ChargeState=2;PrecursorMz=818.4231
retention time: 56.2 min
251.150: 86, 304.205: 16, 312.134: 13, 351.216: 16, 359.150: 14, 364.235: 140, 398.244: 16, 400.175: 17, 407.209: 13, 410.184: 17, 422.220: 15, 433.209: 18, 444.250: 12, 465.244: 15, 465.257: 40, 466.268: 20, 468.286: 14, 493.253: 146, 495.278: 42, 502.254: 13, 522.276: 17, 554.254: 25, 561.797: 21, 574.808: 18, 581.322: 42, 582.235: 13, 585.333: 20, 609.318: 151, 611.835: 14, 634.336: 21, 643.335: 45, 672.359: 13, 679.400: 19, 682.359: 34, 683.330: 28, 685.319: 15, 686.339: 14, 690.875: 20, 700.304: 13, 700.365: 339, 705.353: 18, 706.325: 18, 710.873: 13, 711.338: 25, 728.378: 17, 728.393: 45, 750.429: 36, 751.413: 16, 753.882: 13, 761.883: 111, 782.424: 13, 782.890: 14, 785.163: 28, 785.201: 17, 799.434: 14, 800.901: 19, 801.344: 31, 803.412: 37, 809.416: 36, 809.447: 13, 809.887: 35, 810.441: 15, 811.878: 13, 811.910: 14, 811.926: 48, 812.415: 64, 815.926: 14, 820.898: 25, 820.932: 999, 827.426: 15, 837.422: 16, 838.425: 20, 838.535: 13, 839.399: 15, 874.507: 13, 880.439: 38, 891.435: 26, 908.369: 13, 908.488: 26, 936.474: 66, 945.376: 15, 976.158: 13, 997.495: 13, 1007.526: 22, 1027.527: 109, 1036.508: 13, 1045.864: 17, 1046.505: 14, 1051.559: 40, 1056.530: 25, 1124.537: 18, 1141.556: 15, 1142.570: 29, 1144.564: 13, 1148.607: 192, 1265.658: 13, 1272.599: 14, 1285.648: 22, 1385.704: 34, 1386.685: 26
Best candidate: IHLMNPMVPGLNGDK
Confidence in the match: near certain
Modified residues: none
Molecular formula: C71H118N20O20S2
Error: +2.7 ppm
Bond coverage: 8 of 14
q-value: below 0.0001
Residues whose order the peaks leave open: P6-M7, P9-L11, N12-K15
Annotation:
b2 251.15
b3 364.24
y4 433.21
b4 495.28
internal-PGLNGD 554.25
a5 581.32
b5 609.32
y7-H2O 682.36
y7-NH3 683.33
y7 700.37
y14^2 761.88
y8 799.43
prec-H2O^2 809.42
b7 837.42
a8 908.49
b8 936.47
y10 1027.53
y11-NH3 1124.54
y11 1141.56
y12 1272.60
y13 1385.70

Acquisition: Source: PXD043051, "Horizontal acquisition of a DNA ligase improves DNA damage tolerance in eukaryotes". Taxonomy: Adineta vaga. Sample conditions: material: whole animal soluble protein extract. Cleaved with trypsin. Acquisition instrument: timsTOF Pro.